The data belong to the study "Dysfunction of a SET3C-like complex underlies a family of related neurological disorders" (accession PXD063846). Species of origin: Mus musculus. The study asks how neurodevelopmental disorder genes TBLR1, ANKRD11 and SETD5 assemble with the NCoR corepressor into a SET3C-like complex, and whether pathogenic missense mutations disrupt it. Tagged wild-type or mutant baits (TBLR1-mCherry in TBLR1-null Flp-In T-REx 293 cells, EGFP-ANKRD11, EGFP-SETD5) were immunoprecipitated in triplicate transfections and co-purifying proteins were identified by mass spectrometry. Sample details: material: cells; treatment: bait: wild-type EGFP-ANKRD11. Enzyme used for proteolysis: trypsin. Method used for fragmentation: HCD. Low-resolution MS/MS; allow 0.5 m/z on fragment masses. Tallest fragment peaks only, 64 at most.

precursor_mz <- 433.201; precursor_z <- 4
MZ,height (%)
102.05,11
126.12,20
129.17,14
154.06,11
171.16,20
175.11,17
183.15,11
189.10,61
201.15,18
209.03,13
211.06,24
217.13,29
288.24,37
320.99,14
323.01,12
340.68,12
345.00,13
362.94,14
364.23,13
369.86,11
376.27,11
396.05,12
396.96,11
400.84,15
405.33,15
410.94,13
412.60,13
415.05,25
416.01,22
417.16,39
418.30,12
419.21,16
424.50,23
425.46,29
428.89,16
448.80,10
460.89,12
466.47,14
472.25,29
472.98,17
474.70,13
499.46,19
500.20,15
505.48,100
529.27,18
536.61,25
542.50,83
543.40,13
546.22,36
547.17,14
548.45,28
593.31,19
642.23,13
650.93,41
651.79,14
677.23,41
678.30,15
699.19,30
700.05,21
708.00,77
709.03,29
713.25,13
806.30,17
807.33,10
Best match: SEVNDKNHEMEEIR
Chance of being right: 99%
Other contenders: none close
Formula: C69H112N22O28S; Monoisotopic mass: 1728.7737 Da; Matched intensity: 39%; Cleavages seen: 9 of 13; Neutral mass: 1728.775 Da; Residues whose order the peaks leave open: S1-E2, D5-H8
Peak annotations: 505.48 (y12^3), 708.00 (y11^2), 189.10 (a2), 650.93 (y10^2), 677.23 (y5), 417.16 (y3), 288.24 (y2), 546.22 (y4), 472.25 (y7^2 or y11^3), 529.27 (y8^2 or y4-NH3), 806.30 (y6), 175.11 (y1), 678.30 (y5 M+1), 547.17 (y4 M+1), 418.30 (y3 M+1), 807.33 (y6 M+1)